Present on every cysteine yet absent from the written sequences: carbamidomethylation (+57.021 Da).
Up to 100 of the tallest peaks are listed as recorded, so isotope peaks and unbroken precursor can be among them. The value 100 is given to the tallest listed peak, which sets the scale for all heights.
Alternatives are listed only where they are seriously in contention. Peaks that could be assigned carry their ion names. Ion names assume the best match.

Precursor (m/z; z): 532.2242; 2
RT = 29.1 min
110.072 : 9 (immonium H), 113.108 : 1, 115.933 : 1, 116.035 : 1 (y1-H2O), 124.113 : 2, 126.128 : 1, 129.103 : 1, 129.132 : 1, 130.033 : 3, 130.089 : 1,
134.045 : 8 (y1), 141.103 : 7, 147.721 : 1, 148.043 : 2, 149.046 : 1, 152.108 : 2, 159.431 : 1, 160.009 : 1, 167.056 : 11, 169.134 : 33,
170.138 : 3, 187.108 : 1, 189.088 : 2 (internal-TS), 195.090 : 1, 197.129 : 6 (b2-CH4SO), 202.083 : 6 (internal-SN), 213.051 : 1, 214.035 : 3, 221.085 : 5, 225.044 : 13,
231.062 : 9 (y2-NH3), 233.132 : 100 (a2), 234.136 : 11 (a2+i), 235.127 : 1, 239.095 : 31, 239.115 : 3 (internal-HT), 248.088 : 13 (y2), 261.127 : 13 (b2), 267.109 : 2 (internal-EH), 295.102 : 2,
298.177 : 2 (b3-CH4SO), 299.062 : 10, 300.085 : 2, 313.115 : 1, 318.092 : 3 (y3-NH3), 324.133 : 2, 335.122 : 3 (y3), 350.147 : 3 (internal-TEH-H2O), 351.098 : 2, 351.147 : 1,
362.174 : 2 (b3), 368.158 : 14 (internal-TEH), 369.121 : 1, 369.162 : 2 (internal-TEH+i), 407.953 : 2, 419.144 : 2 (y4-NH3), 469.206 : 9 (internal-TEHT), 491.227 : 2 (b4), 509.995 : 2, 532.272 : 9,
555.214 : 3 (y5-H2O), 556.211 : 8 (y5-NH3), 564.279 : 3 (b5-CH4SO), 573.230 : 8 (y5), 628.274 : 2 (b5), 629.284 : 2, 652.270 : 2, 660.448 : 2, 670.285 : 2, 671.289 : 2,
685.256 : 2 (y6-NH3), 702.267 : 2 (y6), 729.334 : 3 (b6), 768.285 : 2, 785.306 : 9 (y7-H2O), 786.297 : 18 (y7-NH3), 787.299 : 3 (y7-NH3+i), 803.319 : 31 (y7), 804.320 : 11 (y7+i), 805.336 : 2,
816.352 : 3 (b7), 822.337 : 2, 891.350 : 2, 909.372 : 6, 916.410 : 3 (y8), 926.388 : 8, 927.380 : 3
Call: M[Oxidation]ITEHTSND
Estimated confidence: 99%
Modified residues: oxidation on M1
Elemental formula: C41H66N12O19S
Precursor error: +4.8 ppm
Bonds covered: 8 of 8
Source protein: Nucleolysin TIAR (TIAL1, Q01085)
Organism: Homo sapiens
Precursor neutral mass: 1062.434 Da
Order not shown by the fragments: none

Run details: The origin of the sample is Homo sapiens. For these spectra the fragmentation method was HCD.